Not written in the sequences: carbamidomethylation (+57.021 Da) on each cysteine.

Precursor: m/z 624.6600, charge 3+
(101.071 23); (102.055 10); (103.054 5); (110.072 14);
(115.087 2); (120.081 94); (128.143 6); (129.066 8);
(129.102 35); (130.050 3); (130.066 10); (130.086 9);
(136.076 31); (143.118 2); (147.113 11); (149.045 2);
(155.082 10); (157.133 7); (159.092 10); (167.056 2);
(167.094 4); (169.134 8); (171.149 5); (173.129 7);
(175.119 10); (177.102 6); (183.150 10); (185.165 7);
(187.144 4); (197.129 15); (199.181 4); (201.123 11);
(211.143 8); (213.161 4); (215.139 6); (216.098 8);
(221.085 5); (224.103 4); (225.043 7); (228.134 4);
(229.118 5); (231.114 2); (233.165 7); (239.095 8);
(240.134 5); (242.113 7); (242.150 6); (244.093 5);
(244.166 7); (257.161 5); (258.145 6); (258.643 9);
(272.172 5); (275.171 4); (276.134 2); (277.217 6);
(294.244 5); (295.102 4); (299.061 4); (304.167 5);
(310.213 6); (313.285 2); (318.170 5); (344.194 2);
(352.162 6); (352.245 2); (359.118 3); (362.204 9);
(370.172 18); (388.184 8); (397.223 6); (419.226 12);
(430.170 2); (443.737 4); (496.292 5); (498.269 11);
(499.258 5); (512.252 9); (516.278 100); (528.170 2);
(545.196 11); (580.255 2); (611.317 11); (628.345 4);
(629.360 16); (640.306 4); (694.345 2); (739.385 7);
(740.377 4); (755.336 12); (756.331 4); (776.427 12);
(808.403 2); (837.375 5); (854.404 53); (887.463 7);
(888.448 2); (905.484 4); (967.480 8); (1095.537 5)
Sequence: VPIWDQDIQFLPGSQK at M+1 (55%); or VPIWDQDIQ[Deamidated]FLPGSQK (30%)
Measured neutral mass: 1870.958 Da (M+1 peak)
Matched peaks under the best match: 516.278 is y5, 120.081 is F immonium, 854.404 is b7, 129.102 is y1-H2O, 101.071 is Q immonium, 370.172 is PGSQ internal, 629.360 is y6, 197.129 is b2, 419.226 is y4, 776.427 is y7, 755.336 is PIWDQD internal, 611.317 is b5, 498.269 is y5-H2O, 201.123 is DI-CO internal, 147.113 is y1, 545.196 is WDQD internal, 183.150 is PI-CO internal, 155.082 is PG internal, 159.092 is W immonium, 258.643 is y5 2+, 362.204 is y3, 512.252 is PIWD internal, 130.086 is y1-NH3, 211.143 is PI internal, 169.134 is a2, 216.098 is SQ internal, 967.480 is b8, 887.463 is y8-NH3, 242.113 is PGS internal, 739.385 is b6, 397.223 is PIW internal, 258.145 is y2-NH3, 310.213 is b3, 242.150 is IQ internal, 1095.537 is b9, 244.093 is DQ internal, 257.161 is y2-H2O, 496.292 is b4, 229.118 is DI internal, 837.375 is b7-NH3, 275.171 is y2, 640.306 is PIWDQ internal, 224.103 is PGS-H2O internal, 359.118 is DQD internal, 344.194 is y3-H2O, 276.134 is QF internal, 430.170 is WDQ internal

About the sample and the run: The sample was prepared from Homo sapiens. Conditions of this sample: material: peripheral blood mononuclear cells; treatment: inflammatory stimulation plus dexamethasone; extract: nuclear proteins; method: Q Exactive LC-MS/MS. Proteolytic enzyme: trypsin. Fragmentation mode: HCD.